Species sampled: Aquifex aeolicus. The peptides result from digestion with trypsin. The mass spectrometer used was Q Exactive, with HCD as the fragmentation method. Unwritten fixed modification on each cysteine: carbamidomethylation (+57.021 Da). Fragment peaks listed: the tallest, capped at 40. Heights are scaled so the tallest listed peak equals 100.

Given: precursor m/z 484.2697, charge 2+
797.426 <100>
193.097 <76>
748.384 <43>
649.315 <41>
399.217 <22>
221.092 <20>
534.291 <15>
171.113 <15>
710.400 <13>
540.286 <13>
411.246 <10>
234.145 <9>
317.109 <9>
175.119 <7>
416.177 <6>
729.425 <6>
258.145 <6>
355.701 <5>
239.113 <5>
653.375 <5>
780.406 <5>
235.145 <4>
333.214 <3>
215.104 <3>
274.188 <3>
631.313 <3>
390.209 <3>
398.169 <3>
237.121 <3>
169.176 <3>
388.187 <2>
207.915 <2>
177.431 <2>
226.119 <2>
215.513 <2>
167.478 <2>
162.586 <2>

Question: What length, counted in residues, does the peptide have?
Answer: Number of residues: 9.

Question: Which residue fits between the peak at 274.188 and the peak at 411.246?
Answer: That is a gap of 137.058, so it matches histidine (H) (residue mass 137.059).

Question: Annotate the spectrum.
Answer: y1 +R = 175.119; y2 +V = 274.188; y3 +H = 411.246; y4 +E = 540.286; y5 +L = 653.375; y6 +G = 710.400; y6 2+ = 355.701; y7 +S = 797.426; y7 2+ = 399.217; b2 +AV = 171.113; b3 +S = 258.145; y7-NH3 = 780.406; y7-H2O 2+ = 390.209

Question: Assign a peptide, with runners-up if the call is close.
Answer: AVSGLEHVR [firm]
Likely also present: GYVDSNVSK [z=2] - b2 = 221.092; y2 = 234.145; y3 = 333.214; y5 = 534.291; y6 = 649.315; y7 = 748.384